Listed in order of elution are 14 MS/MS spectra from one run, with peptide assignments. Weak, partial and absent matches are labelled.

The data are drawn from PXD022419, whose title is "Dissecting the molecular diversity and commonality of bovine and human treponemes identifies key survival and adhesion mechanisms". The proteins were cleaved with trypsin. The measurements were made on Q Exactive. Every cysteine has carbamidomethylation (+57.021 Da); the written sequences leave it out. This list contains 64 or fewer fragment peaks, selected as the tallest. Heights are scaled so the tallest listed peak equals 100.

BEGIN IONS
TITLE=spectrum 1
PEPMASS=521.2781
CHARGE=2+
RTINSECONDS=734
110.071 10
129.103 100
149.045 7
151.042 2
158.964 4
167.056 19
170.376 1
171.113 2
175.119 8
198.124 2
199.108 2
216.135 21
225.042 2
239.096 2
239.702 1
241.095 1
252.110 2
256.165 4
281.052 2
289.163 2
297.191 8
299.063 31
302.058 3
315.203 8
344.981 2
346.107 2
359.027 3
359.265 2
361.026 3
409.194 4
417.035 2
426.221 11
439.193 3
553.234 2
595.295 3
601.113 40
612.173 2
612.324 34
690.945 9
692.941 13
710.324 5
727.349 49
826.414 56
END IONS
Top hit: SKVDSVHNR
How sure: very high, 99%
Peaks accounted for:
826.41	y7+
727.35	y6+
612.32	y5+
216.14	b2+
426.22	y3+
110.07	immonium H
175.12	y1+
297.19	b3-H2O+
315.20	b3+
710.32	y6-NH3+
409.19	y3-NH3+
439.19	DSVH internal
595.30	y5-NH3+
198.12	b2-H2O+
199.11	b2-NH3+
289.16	y2+
252.11	HN internal

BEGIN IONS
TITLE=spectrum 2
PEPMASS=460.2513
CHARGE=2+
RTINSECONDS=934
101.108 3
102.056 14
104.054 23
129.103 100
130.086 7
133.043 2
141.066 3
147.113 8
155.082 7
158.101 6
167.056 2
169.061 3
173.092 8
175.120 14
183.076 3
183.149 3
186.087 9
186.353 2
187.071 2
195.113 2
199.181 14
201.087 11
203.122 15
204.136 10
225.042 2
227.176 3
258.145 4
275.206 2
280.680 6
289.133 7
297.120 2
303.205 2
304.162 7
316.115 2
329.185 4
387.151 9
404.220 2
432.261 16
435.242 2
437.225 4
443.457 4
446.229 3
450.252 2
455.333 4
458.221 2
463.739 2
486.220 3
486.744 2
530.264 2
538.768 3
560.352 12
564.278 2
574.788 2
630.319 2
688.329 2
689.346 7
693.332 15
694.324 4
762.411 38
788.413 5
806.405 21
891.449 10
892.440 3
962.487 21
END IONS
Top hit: ILEECKK
How sure: high, 90%
Peaks accounted for:
129.10	y1-H2O+
806.41	y6+
693.33	y5+
102.06	immonium E
199.18	a2+
147.11	y1+
130.09	y1-NH3+
227.18	b2+
101.11	immonium K
564.28	y4+
435.24	y3+
133.04	immonium C(cam)
275.21	y2+

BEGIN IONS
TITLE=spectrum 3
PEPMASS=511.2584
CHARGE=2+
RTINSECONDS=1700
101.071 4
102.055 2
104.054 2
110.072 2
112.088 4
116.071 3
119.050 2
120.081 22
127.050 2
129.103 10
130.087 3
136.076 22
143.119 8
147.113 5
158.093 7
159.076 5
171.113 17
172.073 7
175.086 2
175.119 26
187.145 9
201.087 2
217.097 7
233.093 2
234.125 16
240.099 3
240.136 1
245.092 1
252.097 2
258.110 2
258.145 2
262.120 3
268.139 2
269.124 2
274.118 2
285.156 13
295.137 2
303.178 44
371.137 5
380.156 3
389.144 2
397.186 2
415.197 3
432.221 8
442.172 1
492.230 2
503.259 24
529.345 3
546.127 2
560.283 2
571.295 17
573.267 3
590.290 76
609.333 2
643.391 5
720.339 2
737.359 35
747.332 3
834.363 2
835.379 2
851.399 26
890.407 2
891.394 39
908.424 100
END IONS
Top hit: IGNFSAEQR
How sure: very high, 99%
Source protein: Flagellar filament outer layer protein FlaA (FUT82_03555, A0A0B7GZY4)
Peaks accounted for:
908.42	y8+
590.29	b6+
303.18	y2+
891.39	y8-NH3+
737.36	y6+
175.12	y1+
851.40	y7+
503.26	y4+
120.08	immonium F
171.11	b2+
234.13	NF-CO internal
285.16	b3+
143.12	a2+
432.22	b4+
158.09	y1-NH3+
172.07	GN internal
159.08	SA internal
101.07	immonium Q
112.09	immonium R-NH3
262.12	NF internal
573.27	b6-NH3+
240.10	EQ-H2O internal
415.20	b4-NH3+
258.11	EQ internal
720.34	y6-NH3+
890.41	y8-H2O+
201.09	AE internal
102.06	immonium E

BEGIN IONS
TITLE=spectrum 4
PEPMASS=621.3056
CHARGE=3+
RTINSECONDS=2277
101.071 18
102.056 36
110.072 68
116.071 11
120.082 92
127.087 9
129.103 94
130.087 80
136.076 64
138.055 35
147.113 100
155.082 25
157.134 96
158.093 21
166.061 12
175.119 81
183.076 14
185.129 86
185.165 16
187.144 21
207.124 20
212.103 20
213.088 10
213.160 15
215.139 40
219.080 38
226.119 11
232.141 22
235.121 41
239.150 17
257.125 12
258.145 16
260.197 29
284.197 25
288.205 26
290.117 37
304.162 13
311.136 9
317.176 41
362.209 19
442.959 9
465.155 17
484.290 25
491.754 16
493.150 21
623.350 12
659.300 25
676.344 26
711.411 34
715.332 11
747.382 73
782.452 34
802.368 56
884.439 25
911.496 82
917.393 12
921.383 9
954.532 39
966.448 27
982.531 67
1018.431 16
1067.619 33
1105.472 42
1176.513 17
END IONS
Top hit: ALVLAM(ox)AASTDSGMNTHR
How sure: very high, 99%
Source protein: Uridine phosphorylase (deoD, A0A0B7GV64)
Peaks accounted for:
157.13	a2+
185.13	b2+
175.12	y1+
110.07	immonium H
802.37	y7+
1105.47	y10+
290.12	AM(ox)A internal
284.20	b3+
158.09	y1-NH3+
1176.51	y11+
1018.43	y9+
917.39	y8+
715.33	y6+

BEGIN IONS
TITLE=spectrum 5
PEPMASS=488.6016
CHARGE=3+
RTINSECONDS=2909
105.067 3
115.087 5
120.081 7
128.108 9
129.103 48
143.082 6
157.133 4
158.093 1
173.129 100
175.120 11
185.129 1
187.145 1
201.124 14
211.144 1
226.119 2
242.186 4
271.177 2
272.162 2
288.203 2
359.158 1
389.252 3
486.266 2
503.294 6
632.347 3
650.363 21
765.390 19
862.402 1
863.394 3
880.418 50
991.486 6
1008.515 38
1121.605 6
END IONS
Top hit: SIAALKDDFNTLR
How sure: very high, 99%
Source protein: Ribosome-recycling factor (frr, A0A0B7GRI9)
Peaks accounted for:
173.13	a2+
880.42	y7+
1008.52	y8+
650.36	y5+
765.39	y6+
201.12	b2+
175.12	y1+
120.08	immonium F
143.08	AA internal
991.49	y8-NH3+
503.29	y4+
1121.61	y9+
115.09	AA-CO internal
157.13	IA-CO internal
242.19	LK internal
863.39	y7-NH3+
389.25	y3+
288.20	y2+
486.27	y4-NH3+
272.16	b3+
271.18	y2-NH3+
158.09	y1-NH3+
185.13	IA internal
862.40	y7-H2O+
359.16	KDD internal

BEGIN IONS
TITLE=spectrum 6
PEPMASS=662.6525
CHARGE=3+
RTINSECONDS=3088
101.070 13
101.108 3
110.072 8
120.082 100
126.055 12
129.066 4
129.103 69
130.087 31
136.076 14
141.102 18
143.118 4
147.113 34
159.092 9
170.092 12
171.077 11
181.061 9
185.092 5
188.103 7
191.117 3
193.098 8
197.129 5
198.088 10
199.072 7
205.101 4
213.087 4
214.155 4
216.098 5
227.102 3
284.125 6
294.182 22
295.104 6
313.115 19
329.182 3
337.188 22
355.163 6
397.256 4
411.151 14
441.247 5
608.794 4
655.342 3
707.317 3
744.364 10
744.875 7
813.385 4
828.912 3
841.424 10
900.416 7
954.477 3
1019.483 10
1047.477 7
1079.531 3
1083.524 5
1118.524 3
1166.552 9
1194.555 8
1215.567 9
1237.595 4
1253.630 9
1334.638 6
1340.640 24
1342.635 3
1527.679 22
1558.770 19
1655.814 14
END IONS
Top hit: QSDPAFSGIERNENFFK
How sure: very high, 99%
Peaks accounted for:
120.08	immonium F
129.10	y1-H2O+
147.11	y1+
130.09	y1-NH3+
1340.64	y11+
1527.68	b14-H2O+
294.18	y2+
313.12	b3-H2O+
1558.77	y13+
411.15	b4-NH3+
1655.81	y14+
101.07	a1+
198.09	b2-H2O+
744.36	y12++
1253.63	y10+
199.07	b2-NH3+
188.10	a2+
284.13	DPA internal
1083.52	y8+
216.10	b2+
185.09	DP-CO internal
441.25	y3+
213.09	DP internal
954.48	y7+
707.32	b13-H2O++
101.11	immonium K

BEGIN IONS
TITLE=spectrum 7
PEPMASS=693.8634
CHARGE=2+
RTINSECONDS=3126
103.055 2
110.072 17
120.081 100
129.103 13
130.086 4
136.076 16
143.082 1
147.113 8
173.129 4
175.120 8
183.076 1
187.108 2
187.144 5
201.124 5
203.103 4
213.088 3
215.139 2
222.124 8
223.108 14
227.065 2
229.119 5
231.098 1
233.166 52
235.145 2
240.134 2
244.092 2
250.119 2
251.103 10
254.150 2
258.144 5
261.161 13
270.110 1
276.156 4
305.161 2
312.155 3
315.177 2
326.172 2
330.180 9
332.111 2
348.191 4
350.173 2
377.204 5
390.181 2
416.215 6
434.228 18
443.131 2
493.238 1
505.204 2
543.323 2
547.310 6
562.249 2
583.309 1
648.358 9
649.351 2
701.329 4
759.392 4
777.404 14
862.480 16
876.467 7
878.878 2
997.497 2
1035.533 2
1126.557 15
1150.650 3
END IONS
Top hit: FLSYVETIGTEK
How sure: very high, 99%
Source protein: Universal stress family protein (FUT82_10575, A0A0B7GYU9)
Peaks accounted for:
120.08	immonium F
233.17	a2+
434.23	y4+
136.08	immonium Y
1126.56	y10+
223.11	SY-CO internal
777.40	y7+
261.16	b2+
129.10	y1-H2O+
251.10	SY internal
648.36	y6+
330.18	b3-H2O+
147.11	y1+
876.47	y8+
416.22	y4-H2O+
547.31	y5+
187.14	TI-CO internal
377.20	y3+
258.14	y2-H2O+
201.12	LS internal
229.12	VE internal
348.19	b3+
203.10	ET-CO internal
276.16	y2+
759.39	y7-H2O+
130.09	y1-NH3+
173.13	LS-CO internal
213.09	ET-H2O internal
350.17	SYV internal
215.14	TI internal
231.10	ET internal

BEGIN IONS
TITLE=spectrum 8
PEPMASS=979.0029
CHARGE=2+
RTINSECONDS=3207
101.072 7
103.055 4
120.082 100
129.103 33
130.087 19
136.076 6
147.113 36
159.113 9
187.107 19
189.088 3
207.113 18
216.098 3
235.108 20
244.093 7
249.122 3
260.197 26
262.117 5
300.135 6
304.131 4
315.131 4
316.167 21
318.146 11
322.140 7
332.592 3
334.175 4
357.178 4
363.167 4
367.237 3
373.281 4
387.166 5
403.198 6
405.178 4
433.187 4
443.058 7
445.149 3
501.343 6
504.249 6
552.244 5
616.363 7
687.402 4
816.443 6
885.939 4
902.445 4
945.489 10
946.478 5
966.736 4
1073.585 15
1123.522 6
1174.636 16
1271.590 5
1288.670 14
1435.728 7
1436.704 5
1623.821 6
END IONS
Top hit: VSFSTFNTKEEADQLLK
How sure: very high, 99%
Peaks accounted for:
120.08	immonium F
147.11	y1+
129.10	y1-H2O+
260.20	y2+
316.17	b3-H2O+
235.11	SF internal
187.11	b2+
130.09	y1-NH3+
207.11	SF-CO internal
1174.64	y10+
1073.59	y9+
1288.67	y11+
945.49	y8+
159.11	a2+
244.09	DQ internal
1435.73	y12+
322.14	SFS internal
101.07	immonium Q
616.36	y5+
1623.82	y14+
504.25	b5-H2O+
501.34	y4+
403.20	b4-H2O+
816.44	y7+
262.12	FN internal
304.13	SFS-H2O internal
363.17	TFN internal
315.13	ADQ internal
687.40	y6+
334.18	b3+
357.18	DQL internal
885.94	y15++
373.28	y3+
249.12	TF internal
189.09	ST internal
216.10	NT internal

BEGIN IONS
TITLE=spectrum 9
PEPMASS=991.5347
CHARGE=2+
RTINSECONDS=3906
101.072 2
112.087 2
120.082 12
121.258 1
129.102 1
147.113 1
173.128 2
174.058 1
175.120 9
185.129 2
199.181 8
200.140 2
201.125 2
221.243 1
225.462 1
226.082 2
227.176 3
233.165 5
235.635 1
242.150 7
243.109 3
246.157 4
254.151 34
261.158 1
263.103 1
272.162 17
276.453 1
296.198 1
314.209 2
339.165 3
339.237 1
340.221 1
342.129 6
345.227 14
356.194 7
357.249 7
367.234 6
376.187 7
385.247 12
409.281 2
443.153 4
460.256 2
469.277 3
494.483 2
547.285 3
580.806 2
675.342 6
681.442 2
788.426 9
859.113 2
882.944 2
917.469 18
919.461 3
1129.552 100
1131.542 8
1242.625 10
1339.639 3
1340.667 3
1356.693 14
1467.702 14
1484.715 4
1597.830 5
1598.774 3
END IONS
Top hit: ASIILQNLPDEIQSDVAR
How sure: very high, 99%
Source protein: Flagellar motor switch protein FliG (fliG, A0A0B7GV22)
Peaks accounted for:
1129.55	y10+
254.15	b3-H2O+
917.47	y8+
272.16	b3+
1467.70	y13-NH3+
345.23	y3+
1356.69	y12+
385.25	b4+
1242.63	y11+
788.43	y7+
175.12	y1+
199.18	II-CO internal
356.19	LQN internal
242.15	LQ internal
357.25	a4+
367.23	b4-H2O+
675.34	y6+
342.13	PDE internal
1597.83	y14+
246.16	y2+
1484.72	y13+
547.29	y5+
1339.64	y12-NH3+
243.11	QN internal
469.28	ILQN internal
227.18	II internal
201.13	SI internal
314.21	SII internal
101.07	immonium Q
112.09	immonium R-NH3
173.13	SI-CO internal
460.26	y4+
296.20	SII-H2O internal

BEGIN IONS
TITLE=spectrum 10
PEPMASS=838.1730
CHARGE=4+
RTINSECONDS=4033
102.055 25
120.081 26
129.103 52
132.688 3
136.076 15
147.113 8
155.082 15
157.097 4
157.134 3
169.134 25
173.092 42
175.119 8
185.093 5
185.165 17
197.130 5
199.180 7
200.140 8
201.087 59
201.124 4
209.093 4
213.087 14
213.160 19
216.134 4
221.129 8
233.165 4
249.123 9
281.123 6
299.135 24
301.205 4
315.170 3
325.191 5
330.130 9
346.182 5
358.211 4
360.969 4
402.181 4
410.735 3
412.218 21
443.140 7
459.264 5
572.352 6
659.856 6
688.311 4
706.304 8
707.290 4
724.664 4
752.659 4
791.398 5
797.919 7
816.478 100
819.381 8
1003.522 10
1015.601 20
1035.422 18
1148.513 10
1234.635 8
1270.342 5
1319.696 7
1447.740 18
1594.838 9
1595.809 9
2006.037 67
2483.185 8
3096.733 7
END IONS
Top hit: AEEPDYSKDIPVPSNLFESTDAKPFILGNR
How sure: high, 90%
Source protein: PQQ-binding-like beta-propeller repeat protein (FUT82_05460, A0A0B7GUK1)
Peaks accounted for:
816.48	y7+
2006.04	y18+
201.09	b2+
173.09	a2+
120.08	immonium F
102.06	immonium E
169.13	PV-CO internal
299.14	PSN internal
412.22	PSNL internal
1015.60	y9+
1447.74	y13+
1035.42	b9+
136.08	immonium Y
213.09	PD internal
1003.52	y18++
1148.51	b10+
330.13	b3+
1594.84	y14+
175.12	y1+
200.14	AK internal
706.30	PDYSKD internal
797.92	y14++
659.86	y12++
572.35	y5+
281.12	PSN-H2O internal
197.13	PV internal
185.09	PS internal
346.18	y3+
459.26	y4+
358.21	PFI internal
157.10	PS-CO internal
216.13	SK internal

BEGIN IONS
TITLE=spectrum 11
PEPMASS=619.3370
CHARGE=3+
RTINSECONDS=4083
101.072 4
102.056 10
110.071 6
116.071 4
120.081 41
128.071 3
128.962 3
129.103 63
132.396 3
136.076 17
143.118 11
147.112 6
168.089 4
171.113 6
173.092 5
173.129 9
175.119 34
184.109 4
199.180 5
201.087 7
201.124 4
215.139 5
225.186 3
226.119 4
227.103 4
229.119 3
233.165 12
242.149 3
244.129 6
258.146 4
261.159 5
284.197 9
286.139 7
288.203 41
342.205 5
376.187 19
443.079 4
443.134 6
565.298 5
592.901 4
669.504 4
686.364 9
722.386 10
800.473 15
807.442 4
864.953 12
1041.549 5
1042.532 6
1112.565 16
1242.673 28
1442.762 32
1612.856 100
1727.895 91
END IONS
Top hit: KDGLAELAEEIRNELR
How sure: very high, 99%
Source protein: Glycine--tRNA ligase (glyQS, A0A0B7GZ58)
Peaks accounted for:
1612.86	y14+
1727.90	y15+
288.20	y2+
175.12	y1+
1442.76	y12+
1242.67	y10+
1112.57	y9-NH3+
800.47	y6+
143.12	GL-CO internal
102.06	immonium E
686.36	y11++
201.09	AE internal
286.14	DGL internal
244.13	b2+
171.11	GL internal
173.09	AE-CO internal
565.30	y9++
227.10	b2-NH3+
226.12	b2-H2O+
242.15	GLA internal

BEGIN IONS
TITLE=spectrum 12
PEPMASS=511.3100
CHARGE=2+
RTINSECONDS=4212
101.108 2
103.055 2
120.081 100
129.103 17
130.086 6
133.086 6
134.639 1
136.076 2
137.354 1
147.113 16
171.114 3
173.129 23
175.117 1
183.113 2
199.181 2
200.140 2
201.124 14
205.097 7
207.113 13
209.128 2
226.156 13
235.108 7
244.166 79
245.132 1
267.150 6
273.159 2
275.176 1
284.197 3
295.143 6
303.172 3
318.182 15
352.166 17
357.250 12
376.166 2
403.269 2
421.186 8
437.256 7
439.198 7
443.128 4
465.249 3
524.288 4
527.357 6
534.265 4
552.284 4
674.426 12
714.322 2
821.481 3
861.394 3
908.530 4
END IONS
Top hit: ISFFGLLPK
How sure: low, 50%
Not ruled out: ISFFGLIPK (low, 50%)
These differ only by I and L, which have the same mass.
Peaks accounted for, taking the likeliest candidate:
120.08	immonium F
244.17	y2+
173.13	a2+
352.17	FFG internal
129.10	y1-H2O+
147.11	y1+
318.18	FGL internal
201.12	b2+
207.11	SF-CO internal
226.16	y2-H2O+
357.25	y3+
674.43	y6+
439.20	SFFG internal
205.10	FG internal
235.11	SF internal
295.14	FF internal
527.36	y5+
130.09	y1-NH3+
267.15	FF-CO internal
552.28	b5+
524.29	a5+
908.53	y8+
171.11	GL internal
465.25	FFGL internal
284.20	GLL internal
101.11	immonium K
183.11	b2-H2O+

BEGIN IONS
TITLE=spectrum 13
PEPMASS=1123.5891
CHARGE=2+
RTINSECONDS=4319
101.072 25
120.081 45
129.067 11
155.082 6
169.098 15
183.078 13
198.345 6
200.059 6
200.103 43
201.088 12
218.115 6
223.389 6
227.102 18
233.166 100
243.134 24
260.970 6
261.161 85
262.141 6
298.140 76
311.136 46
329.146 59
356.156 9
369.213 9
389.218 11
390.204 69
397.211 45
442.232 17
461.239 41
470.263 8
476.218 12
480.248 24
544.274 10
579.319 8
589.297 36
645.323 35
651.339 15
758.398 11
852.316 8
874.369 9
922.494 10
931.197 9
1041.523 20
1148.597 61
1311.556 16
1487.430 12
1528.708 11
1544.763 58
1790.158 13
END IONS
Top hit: FIEAQIPAEVPEASLFIEDK
How sure: high, 90%
Source protein: ATP-dependent RNA helicase RhlB (Modular protein) (FUT82_12175, A0A0B7GRH9)
Peaks accounted for:
233.17	a2+
261.16	b2+
298.14	PAE internal
390.20	b3+
1148.60	y10+
329.15	EAQ internal
1544.76	y14+
311.14	EAQ-H2O internal
397.21	PAEV internal
120.08	immonium F
200.10	AQ internal
461.24	b4+
589.30	b5+
645.32	PEASLF internal
101.07	immonium Q
243.13	IE internal
1041.52	y19-NH3++
227.10	PE internal
442.23	IEAQ internal
169.10	PA internal
651.34	y5+
183.08	EA-H2O internal
201.09	EA internal
922.49	y8+
262.14	y2+

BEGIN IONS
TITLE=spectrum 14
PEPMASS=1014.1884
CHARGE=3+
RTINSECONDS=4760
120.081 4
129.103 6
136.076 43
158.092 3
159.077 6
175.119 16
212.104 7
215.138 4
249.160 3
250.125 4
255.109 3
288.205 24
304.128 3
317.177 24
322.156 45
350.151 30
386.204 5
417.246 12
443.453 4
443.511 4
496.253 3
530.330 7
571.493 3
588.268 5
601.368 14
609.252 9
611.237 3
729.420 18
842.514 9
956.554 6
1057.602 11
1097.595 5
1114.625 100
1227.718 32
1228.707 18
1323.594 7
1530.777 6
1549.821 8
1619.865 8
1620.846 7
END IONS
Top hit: WYVSASDNLTGAGVAGTYIGTNLQALELR
How sure: high, 90%
Source protein: Ig-like domain-containing protein (TPHV1_120073, A0A0B7GQT3)
Peaks accounted for:
1114.63	y10+
322.16	a2+
136.08	immonium Y
1227.72	y11+
350.15	b2+
288.21	y2+
729.42	y6+
175.12	y1+
601.37	y5+
417.25	y3+
1057.60	y9+
842.51	y7+
1619.87	y15+
530.33	y4+
956.55	y8+
159.08	SA internal
386.20	NLTG internal
1097.60	y10-NH3+
215.14	LT internal
158.09	y1-NH3+